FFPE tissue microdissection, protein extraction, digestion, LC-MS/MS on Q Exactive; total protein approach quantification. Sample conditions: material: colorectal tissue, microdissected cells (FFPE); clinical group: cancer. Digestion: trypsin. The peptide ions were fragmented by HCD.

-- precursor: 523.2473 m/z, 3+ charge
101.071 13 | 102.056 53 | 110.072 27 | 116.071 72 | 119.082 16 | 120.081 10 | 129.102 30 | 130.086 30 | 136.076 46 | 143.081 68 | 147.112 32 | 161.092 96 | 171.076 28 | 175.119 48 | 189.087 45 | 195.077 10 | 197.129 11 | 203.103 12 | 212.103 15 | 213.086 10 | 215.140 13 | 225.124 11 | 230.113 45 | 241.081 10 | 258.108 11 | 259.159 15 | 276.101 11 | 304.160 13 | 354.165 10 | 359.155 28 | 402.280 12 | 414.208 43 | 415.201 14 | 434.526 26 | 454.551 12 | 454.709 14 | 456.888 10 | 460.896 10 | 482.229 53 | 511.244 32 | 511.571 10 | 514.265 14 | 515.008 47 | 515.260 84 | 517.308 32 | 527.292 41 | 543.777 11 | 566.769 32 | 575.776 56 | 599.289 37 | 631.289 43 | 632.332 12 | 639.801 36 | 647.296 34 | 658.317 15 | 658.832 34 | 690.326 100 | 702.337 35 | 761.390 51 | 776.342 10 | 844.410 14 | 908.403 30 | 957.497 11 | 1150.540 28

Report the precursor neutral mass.
1566.720 Da, from (m/z − 1.00728) × 3.

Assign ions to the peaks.
y1 at 147.112; y3 at 402.280; y4 at 517.308; y4²⁺ at 259.159; y5 at 632.332; y7 at 908.403; y7²⁺ at 454.709; y8²⁺ at 511.244; y9 at 1150.540; y9²⁺ at 575.776; y10²⁺ at 639.801; y11²⁺ at 690.326; b2 at 189.087; y1-H2O at 129.102; y1-NH3 at 130.086; y7-CH4SO at 844.410; y8-CH4SO at 957.497; y9-CH4SO²⁺ at 543.777; y9-H2O²⁺ at 566.769; y10-NH3²⁺ at 631.289; b2-H2O at 171.076; a2 at 161.092; internal TQE at 359.155; Q immonium at 101.071; E immonium at 102.056

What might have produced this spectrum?
STTQELM[Oxidation]EDDRVK
Match confidence: 99%
Could also be: n/a

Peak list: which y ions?
y1, y3, y4, y5, y7, y8, y9, y10 and y11.

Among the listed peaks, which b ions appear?
b2.